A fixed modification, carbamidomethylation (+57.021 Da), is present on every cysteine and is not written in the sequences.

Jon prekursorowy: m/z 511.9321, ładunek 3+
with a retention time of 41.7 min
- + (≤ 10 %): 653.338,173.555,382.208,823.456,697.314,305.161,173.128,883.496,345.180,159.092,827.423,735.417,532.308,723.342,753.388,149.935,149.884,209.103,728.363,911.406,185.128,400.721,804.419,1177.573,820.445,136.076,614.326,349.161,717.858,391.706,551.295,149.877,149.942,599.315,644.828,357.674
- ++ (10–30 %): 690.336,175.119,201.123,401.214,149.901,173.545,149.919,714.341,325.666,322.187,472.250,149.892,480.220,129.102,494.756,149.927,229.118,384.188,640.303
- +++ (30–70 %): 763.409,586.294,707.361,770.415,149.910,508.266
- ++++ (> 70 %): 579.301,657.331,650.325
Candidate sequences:
1. VEKNENLQAWFR (secure, 99%)
Mods: none; Molecular formula: C69H104N20O20; Intensity explained: 33%; Backbone bonds with an ion: 9 of 11; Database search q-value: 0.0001; From protein: WASH complex subunit 5 (Washc5, Q8C2E7); Location: 466-477; Measured neutral mass: 1532.774 Da; Order taken from the database: N4-N6
Fragment annotation: 175.119 y1, 322.187 y2, 508.266 y3, 579.301 y4, 707.361 y5, 820.445 y6, 1177.573 y9, 653.338 y10^2, 717.858 y11^2, 229.118 b2, 714.341 b6, 357.674 b6^2, 827.423 b7, 305.161 y2-NH3, 690.336 y5-NH3, 644.828 y10-NH3^2, 697.314 b6-NH3, 349.161 b6-NH3^2, 201.123 a2, 159.092 imm(W)

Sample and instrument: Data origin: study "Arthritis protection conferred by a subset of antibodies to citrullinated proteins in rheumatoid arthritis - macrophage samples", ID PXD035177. organism=Mus musculus. Experimental condition: material: macrophage protein extract; treatment: LPS stimulation overnight; dose: 500 ng/ml LPS; extract: immunoprecipitation with biotinylated monoclonal antibody. Protein digestion was performed with trypsin. Acquired on Orbitrap Fusion Lumos with HCD.